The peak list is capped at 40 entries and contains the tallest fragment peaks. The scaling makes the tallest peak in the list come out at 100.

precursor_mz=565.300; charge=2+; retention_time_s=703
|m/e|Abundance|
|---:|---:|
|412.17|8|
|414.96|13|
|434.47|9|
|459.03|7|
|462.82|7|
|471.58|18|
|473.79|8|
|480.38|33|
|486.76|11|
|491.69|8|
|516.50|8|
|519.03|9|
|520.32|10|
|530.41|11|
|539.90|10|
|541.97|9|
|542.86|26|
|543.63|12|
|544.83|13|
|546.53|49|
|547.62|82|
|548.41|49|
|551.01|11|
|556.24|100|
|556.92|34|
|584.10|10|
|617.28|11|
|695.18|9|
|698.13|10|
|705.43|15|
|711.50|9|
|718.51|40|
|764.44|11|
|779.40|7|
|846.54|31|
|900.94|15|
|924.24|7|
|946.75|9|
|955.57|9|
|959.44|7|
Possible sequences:
#1 AVLQTANEQR | 99%
Formula: C46H80N16O17
Theoretical neutral mass: 1128.5887 Da
Intensity explained: 38%
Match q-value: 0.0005
Protein: Fructose-1,6-bisphosphate aldolase, class II (fba, A0A4P9CD99)
Location: 32-41
Protein's organism: Eubacterium maltosivorans
Order taken from the database: A1-V2, N7-Q9
Ion assignments:
mz,ion
412.17,b4
480.38,y8++
546.53,y4
556.24,precursor-H2O++
617.28,y5
718.51,y6
846.54,y7
955.57,b9
959.44,y8

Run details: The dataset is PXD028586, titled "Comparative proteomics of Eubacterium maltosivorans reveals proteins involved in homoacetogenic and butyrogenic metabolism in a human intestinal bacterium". Origin (species): Eubacterium maltosivorans. Sample details: material: cells; time: late exponential phase. The proteins had been digested by trypsin. Fragmentation was carried out by CID, with LTQ Orbitrap as the instrument. Fragment m/z values are accurate only to about 0.5.